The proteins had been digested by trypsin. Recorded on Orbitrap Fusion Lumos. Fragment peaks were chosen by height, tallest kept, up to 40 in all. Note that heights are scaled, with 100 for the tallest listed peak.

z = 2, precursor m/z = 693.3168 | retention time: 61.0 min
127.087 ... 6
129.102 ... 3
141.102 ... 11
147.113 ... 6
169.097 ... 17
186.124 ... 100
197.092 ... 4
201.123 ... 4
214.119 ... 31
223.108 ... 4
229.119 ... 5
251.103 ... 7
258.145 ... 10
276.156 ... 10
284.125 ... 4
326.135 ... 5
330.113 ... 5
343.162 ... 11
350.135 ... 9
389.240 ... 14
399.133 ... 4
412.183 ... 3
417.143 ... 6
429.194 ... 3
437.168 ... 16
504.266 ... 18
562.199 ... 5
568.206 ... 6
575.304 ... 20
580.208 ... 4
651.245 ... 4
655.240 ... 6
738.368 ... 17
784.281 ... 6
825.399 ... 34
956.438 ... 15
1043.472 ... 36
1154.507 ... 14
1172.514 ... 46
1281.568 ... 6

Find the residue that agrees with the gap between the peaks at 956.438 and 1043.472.
With a residue mass of 87.032, serine (S) matches the gap of 87.034.

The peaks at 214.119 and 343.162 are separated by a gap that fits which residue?
The gap equals 129.043 and corresponds to glutamate (E), which has a residue mass of 129.043.

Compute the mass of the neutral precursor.
It comes to 1384.619 Da, via (m/z − 1.00728) × 2.

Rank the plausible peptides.
* NVESMSYADIEK: 0.99

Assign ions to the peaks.
129.10 [y1-H2O]; 147.11 [y1]; 186.12 [a2]; 197.09 [b2-NH3]; 201.12 [int(VE-CO)]; 214.12 [b2]; 223.11 [int(SY-CO)]; 229.12 [int(VE)]; 251.10 [int(SY)]; 258.15 [y2-H2O]; 276.16 [y2]; 326.14 [b3-NH3]; 343.16 [b3]; 350.14 [int(YAD)]; 389.24 [y3]; 412.18 [b4-H2O]; 437.17 [int(SYAD)]; 504.27 [y4]; 575.30 [y5]; 738.37 [y6]; 825.40 [y7]; 956.44 [y8]; 1043.47 [y9]; 1154.51 [y10-H2O]; 1172.51 [y10]

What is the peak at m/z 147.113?
It is y1 at m/z 147.113: the last residue (K), charge 1+.

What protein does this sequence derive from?
Dihydrolipoyllysine-residue succinyltransferase component of 2-oxoglutarate dehydrogenase complex, mitochondrial (g.42201, A0A1B6GT63, Cuerna arida), residues 363 to 374.

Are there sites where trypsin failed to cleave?
Count: 0.